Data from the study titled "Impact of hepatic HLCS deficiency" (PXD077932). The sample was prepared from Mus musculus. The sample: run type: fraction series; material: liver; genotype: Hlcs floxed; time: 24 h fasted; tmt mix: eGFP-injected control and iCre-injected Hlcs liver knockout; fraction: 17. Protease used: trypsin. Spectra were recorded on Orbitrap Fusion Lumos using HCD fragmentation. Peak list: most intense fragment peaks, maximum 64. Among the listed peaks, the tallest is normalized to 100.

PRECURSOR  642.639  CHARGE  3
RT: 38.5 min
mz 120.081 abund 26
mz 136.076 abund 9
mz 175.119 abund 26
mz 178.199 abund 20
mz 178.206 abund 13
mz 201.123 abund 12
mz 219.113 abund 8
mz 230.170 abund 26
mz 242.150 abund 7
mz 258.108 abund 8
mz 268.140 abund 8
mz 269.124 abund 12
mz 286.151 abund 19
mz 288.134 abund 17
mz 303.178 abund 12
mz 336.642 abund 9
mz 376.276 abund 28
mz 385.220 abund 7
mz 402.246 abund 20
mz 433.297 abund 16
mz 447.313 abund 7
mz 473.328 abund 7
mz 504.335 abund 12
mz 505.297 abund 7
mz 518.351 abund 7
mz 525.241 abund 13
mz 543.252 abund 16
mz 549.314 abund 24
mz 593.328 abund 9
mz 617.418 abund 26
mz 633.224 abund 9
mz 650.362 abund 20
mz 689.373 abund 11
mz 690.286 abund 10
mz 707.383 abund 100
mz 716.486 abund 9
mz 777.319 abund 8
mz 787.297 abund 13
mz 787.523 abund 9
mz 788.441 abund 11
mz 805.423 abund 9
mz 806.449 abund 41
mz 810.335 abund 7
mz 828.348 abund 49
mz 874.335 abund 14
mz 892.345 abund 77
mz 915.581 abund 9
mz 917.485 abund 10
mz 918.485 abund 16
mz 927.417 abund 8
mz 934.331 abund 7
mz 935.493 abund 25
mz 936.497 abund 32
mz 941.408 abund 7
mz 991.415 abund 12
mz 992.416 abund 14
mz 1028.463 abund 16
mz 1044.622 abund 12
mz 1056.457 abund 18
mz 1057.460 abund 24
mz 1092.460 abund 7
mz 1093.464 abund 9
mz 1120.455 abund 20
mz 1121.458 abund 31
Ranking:
1) EREQM(+15.99)SDVEVGTFVQR	confident
Mods: oxidation on M5
Molecular formula: C79H128N24O30S
Calculated monoisotopic mass: 1924.8949 Da
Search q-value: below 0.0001
From protein: Enoyl-CoA hydratase domain-containing protein 2, mitochondrial (Echdc2, Q3TLP5)
Taxon: Mus musculus
Residues whose order the peaks leave open: E1-R2, E3-Q4
Annotated peaks: 120.081 -> immonium F; 175.119 -> y1; 258.108 -> int(EQ); 268.140 -> b2-H2O; 269.124 -> b2-NH3; 286.151 -> b2; 303.178 -> y2; 336.642 -> b5-H2O^2; 385.220 -> y3-NH3; 402.246 -> y3; 525.241 -> b4-H2O; 543.252 -> b4; 549.314 -> y4; 650.362 -> y5; 689.373 -> y6-H2O; 690.286 -> b5; 707.383 -> y6; 777.319 -> b6; 788.441 -> y7-H2O; 806.449 -> y7; 828.348 -> b7-CH4SO; 874.335 -> b7-H2O; 892.345 -> b7; 917.485 -> y8-H2O; 927.417 -> b8-CH4SO; 935.493 -> y8; 991.415 -> b8; 992.416 -> b8 13C; 1056.457 -> b9-CH4SO; 1092.460 -> a9; 1093.464 -> a9 13C; 1120.455 -> b9